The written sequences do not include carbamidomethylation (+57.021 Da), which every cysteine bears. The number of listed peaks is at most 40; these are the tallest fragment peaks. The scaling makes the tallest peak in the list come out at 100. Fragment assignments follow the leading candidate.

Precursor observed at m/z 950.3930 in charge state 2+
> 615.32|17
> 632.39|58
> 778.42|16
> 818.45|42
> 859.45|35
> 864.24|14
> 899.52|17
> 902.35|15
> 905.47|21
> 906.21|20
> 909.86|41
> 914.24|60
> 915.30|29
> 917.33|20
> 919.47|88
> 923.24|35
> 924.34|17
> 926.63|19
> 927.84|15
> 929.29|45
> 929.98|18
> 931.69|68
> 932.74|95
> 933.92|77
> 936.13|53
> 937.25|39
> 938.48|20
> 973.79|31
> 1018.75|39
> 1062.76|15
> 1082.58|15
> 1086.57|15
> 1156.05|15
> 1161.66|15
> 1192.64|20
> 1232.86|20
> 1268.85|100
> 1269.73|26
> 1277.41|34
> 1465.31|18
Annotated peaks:
615.32: y6-NH3
632.39: y6
818.45: y7
1082.58: b9
1161.66: y10
1232.86: y11
1268.85: b10
1269.73: b10 13C
Possible peptides:
1. DTYCQASQQWPCNGGK | 0.90
Chemical formula: C78H114N24O28S2
Monoisotopic mass: 1898.7676 Da
Backbone bonds with an ion: 4 of 15

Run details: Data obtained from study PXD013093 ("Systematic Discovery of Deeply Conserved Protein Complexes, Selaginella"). This one is from Selaginella moellendorffii. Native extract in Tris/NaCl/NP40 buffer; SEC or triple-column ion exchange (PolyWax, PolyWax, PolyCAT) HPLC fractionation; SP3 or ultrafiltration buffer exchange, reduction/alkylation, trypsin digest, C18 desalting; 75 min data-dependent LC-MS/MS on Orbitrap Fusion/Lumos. The sample: run type: fraction series; material: green tissue; extract: native protein extract, size exclusion chromatography; fraction: SEC fraction 33. Protease used: trypsin. Analysis was carried out on Orbitrap Fusion Lumos. Fragment tolerance: 0.5 m/z.